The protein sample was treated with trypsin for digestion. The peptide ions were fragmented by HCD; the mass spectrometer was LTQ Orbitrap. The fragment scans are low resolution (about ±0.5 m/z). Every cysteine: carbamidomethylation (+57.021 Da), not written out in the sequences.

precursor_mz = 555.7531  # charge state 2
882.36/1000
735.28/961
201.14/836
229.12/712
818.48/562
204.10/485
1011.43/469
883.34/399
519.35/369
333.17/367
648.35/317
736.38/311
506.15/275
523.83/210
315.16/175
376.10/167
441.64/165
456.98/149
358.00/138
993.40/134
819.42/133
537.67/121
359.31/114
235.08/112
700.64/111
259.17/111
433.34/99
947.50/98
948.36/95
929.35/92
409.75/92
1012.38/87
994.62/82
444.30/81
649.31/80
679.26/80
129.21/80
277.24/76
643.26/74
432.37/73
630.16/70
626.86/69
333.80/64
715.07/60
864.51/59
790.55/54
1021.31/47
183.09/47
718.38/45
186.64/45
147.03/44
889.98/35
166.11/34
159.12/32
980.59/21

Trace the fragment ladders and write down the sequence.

Given a precursor m/z of 555.7531 and a charge of 2+, the neutral mass equals 1109.492 Da.

y ions, from the C-terminus, starting at water plus a proton (19.018):
y1 147.03: +128.01 = K/Q
y2 204.10: +57.07 = G
y3 333.17: +129.07 = E
y4 432.37: +99.20 = V
y5 519.35: +86.98 = S
y6 648.35: +129.00 = E
y7 735.28: +86.93 = S
y8 882.36: +147.08 = tentatively F, or M(+15.99)
y9 1011.43: +129.07 = E
End of the y ladder to MH+: 99.07 = V

b ions: N-terminus first, starting mass one proton (1.007):
b2 229.12: +228.11 = a gap that fits D + L/I, or E + V, or M + P, or N + N (order open)
b3 376.10: +146.98 = tentatively F, or M(+15.99)
b 679.26: +303.16 = a gap that fits F + R, or M(+15.99) + R (order open)

From these steps alone: VE[146.98]SESVEG(K/Q).

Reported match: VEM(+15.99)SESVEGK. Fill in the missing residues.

M(+15.99) accounts for the 146.98 gap (calc. 147.035).
Its calculated mass is 1109.491 Da, and the precursor gives 1109.492.

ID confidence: near certain
Fragment ions: 147.03 -> y1, 204.10 -> y2, 333.17 -> y3, 432.37 -> y4, 519.35 -> y5, 648.35 -> y6, 735.28 -> y7, 882.36 -> y8, 441.64 -> y8++, 1011.43 -> y9, 506.15 -> y9++, 229.12 -> b2, 376.10 -> b3, 679.26 -> b6, 129.21 -> y1-H2O, 315.16 -> y3-H2O, 718.38 -> y7-NH3, 359.31 -> y7-H2O++, 864.51 -> y8-H2O, 993.40 -> y9-H2O, 358.00 -> b3-H2O, 201.14 -> a2, 649.31 -> y6 isotope, 736.38 -> y7 isotope, 883.34 -> y8 isotope, 1012.38 -> y9 isotope